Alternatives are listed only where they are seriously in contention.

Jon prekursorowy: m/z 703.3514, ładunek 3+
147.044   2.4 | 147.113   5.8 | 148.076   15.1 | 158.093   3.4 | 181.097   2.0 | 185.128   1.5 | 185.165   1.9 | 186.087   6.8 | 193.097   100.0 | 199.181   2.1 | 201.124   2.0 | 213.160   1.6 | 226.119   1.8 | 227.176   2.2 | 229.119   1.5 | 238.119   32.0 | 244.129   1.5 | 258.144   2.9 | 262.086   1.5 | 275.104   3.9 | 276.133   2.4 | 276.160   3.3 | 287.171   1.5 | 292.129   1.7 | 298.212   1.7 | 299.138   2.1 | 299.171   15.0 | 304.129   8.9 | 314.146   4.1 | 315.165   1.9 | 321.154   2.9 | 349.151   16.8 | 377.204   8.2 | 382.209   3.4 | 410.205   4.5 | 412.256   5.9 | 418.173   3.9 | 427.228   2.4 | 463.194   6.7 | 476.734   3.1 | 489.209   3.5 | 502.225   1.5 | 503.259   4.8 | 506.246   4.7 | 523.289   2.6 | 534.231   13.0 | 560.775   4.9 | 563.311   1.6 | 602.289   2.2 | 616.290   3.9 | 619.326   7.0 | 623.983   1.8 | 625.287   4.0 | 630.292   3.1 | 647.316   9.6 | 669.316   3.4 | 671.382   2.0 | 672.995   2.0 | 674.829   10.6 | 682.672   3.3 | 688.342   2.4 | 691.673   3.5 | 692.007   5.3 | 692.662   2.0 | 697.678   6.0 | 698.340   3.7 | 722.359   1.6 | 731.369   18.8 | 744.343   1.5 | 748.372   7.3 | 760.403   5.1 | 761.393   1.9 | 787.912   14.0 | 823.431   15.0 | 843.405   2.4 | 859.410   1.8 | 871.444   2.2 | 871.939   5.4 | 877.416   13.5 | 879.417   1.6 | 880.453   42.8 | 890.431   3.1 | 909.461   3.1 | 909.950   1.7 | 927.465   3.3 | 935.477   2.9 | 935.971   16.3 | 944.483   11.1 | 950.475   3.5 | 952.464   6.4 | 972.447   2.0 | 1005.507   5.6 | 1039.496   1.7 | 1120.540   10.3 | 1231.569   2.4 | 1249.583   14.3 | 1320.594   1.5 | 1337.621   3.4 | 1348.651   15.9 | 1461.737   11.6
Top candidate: (+57.02)-YQNAIIVEDKEELETEK
Estimated confidence: moderate, 80%
Close rivals: another sequence or form [very low, 20%]
Assigned peaks:
mz,ion
147.113,y1
158.093,internal NA-28
185.128,internal AI
185.165,internal IV-28
186.087,internal NA
193.097,a1
199.181,internal II-28
201.124,internal VE-28
213.160,internal IV
227.176,internal II
229.119,internal VE
244.129,internal DK
258.144,y2-18
298.212,internal AII
299.171,internal NAI
314.146,internal QNA
321.154,a2
349.151,b2
377.204,y3
412.256,internal NAII
427.228,internal QNAI
463.194,b3
503.259,y8^2
506.246,y4
534.231,b4
560.775,y9^2
616.290,y10-18^2
619.326,y5
630.292,b5-17
647.316,b5
674.829,y11^2
697.678,precursor-17^3
722.359,y12-18^2
731.369,y12^2
748.372,y6
760.403,b6
787.912,y13^2
823.431,y14^2
859.410,y7-18
871.444,y15-18^2
871.939,y15-17^2
877.416,y7
880.453,y15^2
935.477,y16-18^2
935.971,y16-17^2
944.483,y16^2
1005.507,y8
1120.540,y9
1231.569,y10-18
1249.583,y10
1348.651,y11
1461.737,y12

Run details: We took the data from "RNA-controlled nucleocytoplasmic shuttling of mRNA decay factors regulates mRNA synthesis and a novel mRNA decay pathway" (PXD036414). Organism(s): Saccharomyces cerevisiae. FLAG-tagged Xrn1 interactome affinity purified from yeast, separated by SDS-PAGE, in-gel trypsin digestion, LC-MS/MS on Q Exactive. For digestion, trypsin was used. Instrument = Q Exactive; fragmentation = HCD.